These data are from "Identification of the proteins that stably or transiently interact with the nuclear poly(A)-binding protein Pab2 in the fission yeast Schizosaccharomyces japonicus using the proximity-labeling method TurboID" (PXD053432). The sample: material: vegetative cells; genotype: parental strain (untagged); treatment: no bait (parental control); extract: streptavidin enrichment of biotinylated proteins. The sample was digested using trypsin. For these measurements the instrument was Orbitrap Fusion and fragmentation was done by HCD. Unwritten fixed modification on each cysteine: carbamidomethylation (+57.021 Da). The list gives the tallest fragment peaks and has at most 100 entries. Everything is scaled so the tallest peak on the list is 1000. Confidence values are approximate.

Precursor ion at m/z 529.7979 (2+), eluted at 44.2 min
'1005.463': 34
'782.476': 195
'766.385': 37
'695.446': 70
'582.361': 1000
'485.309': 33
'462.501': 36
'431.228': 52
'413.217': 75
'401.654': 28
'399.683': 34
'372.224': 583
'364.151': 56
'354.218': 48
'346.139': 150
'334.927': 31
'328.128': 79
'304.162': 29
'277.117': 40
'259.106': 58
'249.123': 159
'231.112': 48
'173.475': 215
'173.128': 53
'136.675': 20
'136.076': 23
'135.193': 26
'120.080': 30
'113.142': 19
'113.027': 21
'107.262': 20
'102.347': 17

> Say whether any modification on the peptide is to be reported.
The answer is no.

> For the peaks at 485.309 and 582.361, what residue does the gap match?
The gap is 97.052, which matches proline (P), residue mass 97.053.

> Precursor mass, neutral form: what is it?
Multiplying (m/z − 1.00728) by 2 gives a neutral mass of 1057.581 Da.

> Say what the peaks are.
mz,ion
582.361,y6
372.224,y4
782.476,y8
249.123,a2
346.139,b3-H2O
695.446,y7
259.106,b2-H2O
364.151,b3
277.117,b2
485.309,y5
120.080,F immonium

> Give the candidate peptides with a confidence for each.
EFSIPLPAGK (0.99)

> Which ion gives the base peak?
The signal at m/z 582.361 is annotated y6: the last 6 residues (PLPAGK), charge 1+.

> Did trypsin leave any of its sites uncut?
Count: 0.